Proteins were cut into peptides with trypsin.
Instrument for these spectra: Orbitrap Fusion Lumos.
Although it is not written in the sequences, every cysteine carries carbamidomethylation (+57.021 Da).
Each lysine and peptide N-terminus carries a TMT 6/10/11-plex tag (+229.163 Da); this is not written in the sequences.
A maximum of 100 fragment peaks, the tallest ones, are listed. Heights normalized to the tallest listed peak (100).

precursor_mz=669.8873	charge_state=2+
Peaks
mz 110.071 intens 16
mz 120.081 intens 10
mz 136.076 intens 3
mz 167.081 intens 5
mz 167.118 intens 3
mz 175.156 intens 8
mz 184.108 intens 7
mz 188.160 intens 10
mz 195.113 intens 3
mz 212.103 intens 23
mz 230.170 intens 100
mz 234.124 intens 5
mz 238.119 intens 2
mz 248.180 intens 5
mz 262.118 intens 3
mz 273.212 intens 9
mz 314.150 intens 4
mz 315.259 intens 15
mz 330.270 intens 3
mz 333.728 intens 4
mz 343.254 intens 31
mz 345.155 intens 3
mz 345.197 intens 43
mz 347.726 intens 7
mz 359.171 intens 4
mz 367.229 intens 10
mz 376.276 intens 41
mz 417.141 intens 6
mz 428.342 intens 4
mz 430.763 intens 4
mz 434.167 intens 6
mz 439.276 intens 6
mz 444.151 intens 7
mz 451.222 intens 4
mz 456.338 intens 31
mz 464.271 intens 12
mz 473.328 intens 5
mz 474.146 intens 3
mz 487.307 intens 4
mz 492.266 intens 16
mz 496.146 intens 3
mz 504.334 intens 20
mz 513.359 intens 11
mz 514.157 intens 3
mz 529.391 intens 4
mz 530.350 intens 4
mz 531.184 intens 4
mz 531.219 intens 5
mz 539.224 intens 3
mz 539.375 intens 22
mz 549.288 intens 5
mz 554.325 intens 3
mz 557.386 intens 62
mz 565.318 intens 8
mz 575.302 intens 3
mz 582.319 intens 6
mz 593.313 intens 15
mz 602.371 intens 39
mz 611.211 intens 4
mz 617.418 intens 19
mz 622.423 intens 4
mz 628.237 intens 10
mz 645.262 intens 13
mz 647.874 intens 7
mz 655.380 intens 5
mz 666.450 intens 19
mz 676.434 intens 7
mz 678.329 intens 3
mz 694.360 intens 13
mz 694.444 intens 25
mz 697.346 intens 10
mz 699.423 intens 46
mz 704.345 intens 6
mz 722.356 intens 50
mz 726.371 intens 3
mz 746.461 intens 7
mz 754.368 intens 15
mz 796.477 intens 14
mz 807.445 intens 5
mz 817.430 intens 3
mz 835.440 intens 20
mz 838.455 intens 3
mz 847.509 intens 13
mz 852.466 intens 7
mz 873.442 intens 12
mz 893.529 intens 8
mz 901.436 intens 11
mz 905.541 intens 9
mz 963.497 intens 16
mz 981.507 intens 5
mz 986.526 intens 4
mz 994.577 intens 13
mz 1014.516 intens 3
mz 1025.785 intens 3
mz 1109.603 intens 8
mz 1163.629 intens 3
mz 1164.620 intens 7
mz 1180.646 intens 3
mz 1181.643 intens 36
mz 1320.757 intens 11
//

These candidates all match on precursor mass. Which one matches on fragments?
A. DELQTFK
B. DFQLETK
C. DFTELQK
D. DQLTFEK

C - DFTELQK.

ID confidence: almost certain, 99%
Annotation:
m/z 120.081: imm F
m/z 230.170: intact tag
m/z 345.197: b1
m/z 376.276: y1
m/z 464.271: a2
m/z 487.307: y2-NH3
m/z 492.266: b2
m/z 504.334: y2
m/z 565.318: a3
m/z 575.302: b3-H2O
m/z 593.313: b3
m/z 617.418: y3
m/z 694.360: a4
m/z 704.345: b4-H2O
m/z 722.356: b4
m/z 746.461: y4
m/z 807.445: a5
m/z 817.430: b5-H2O
m/z 835.440: b5
m/z 847.509: y5
m/z 963.497: b6
m/z 994.577: y6